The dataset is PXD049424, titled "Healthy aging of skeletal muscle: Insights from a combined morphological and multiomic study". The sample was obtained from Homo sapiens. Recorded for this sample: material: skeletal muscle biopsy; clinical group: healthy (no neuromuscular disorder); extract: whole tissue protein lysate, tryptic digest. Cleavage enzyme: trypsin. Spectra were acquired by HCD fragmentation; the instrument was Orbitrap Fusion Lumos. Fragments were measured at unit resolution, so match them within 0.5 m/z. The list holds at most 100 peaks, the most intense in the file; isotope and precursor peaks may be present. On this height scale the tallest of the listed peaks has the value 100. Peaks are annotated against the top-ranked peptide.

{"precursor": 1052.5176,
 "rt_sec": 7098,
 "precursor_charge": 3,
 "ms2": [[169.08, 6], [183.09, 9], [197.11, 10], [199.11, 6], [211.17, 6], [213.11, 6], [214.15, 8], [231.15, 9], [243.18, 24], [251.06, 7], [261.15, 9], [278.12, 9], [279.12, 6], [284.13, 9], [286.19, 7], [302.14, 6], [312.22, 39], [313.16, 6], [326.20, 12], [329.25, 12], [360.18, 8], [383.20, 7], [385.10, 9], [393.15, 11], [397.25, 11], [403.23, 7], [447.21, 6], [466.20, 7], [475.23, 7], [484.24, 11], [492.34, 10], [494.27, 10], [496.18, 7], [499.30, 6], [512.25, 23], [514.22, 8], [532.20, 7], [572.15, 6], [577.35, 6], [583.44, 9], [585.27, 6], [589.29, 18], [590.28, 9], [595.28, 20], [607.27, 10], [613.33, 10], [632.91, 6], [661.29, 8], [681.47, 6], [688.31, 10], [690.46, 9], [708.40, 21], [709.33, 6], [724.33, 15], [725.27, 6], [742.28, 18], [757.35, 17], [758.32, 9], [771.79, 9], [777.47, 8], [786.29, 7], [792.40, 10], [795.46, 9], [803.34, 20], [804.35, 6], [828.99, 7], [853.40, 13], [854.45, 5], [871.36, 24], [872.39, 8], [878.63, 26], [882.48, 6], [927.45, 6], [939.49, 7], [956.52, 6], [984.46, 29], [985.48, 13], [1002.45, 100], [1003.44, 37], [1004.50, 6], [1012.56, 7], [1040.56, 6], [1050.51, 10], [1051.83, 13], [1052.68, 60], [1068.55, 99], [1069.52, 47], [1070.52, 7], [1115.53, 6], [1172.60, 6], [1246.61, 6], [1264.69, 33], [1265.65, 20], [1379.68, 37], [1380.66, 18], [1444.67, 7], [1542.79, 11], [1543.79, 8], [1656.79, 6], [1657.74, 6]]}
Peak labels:
199.11 b2
243.18 y2-H2O
261.15 y2
284.13 a3
312.22 b3
577.35 b5-H2O
583.44 b11++
595.28 b5
690.46 b6-H2O or b13++
708.40 b6
709.33 b6 isotope
771.79 b14++
777.47 b7-H2O
792.40 y7
795.46 b7
828.99 b15++
878.63 b16++
882.48 b8
939.49 b9
984.46 y9-H2O
985.48 y9-H2O isotope
1002.45 y9
1003.44 y9 isotope
1040.56 a10
1050.51 b10-H2O
1068.55 b10
1069.52 b10 isotope
1115.53 y10
1172.60 y11
1246.61 b12-H2O
1264.69 b12
1265.65 b12 isotope
1379.68 b13
1380.66 b13 isotope
1542.79 b14
1543.79 b14 isotope
1656.79 b15
1657.74 b15 isotope
Leading candidate: TPIPWLSSGEPVDYNVDIGIPLDGETEEL
Probability correct: 0.99
Next best: none close
PTMs: none | Protein match: Myozenin-1 (MYOZ1, Q9NP98) | Position in protein: 271-299 | Observed mass: 3154.531 Da | Stretches of unproven order: T1-P2, P4-W5, D17-I18, P21-L22, D23-E27, E28-L29